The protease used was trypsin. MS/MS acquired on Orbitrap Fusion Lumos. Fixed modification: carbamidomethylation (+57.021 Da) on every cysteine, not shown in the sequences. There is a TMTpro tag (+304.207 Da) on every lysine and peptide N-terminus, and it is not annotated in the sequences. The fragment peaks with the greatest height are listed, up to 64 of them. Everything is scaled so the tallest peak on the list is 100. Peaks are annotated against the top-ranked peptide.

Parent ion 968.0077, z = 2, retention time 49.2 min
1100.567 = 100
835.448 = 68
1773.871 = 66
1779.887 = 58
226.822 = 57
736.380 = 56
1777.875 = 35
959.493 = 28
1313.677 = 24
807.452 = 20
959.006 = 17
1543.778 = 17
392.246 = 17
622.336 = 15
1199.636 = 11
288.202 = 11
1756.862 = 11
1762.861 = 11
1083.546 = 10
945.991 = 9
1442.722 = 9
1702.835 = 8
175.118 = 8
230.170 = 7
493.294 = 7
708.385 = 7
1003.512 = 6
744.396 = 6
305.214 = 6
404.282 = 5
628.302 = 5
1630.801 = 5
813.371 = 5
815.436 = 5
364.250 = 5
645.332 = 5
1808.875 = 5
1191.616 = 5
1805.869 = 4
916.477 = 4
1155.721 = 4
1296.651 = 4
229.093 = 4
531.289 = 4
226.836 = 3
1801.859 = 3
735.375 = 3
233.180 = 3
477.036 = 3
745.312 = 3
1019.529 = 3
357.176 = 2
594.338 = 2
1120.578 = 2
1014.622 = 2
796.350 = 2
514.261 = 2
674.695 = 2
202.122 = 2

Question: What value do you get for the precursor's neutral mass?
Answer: 1934.001 Da, from (m/z − 1.00728) × 2.

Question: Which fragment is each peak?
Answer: y10 (1100.567) | b5 (835.448) | b4 (736.380) | precursor-17^2+ (959.493) | y12 (1313.677) | a5 (807.452) | precursor-18^2+ (959.006) | y14 (1543.778) | b1 (392.246) | b3 (622.336) | y11 (1199.636) | y2 (288.202) | y10-17 (1083.546) | y13 (1442.722) | y1 (175.118) | b2 (493.294) | a4 (708.385) | y9 (1003.512) | y6 (744.396) | tag ion (305.214) | y5-17 (628.302) | y7 (815.436) | a1 (364.250) | y5 (645.332) | b9 (1191.616) | y8 (916.477) | y12-17 (1296.651) | NN internal (229.093) | y4 (531.289) | b7 (1019.529) | NEL internal (357.176) | a3 (594.338) | b8 (1120.578) | y4-17 (514.261)

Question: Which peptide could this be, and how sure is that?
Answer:
  STENVPSTAVNNELR: 99%

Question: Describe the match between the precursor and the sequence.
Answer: Calculated m/z 968.0088 implies an error of -1.1 ppm.

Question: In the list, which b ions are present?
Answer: b1, b2, b3, b4, b5, b7, b8 and b9.

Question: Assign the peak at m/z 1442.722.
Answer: It is y13 at m/z 1442.722: the last 13 residues (ENVPSTAVNNELR), charge 1+.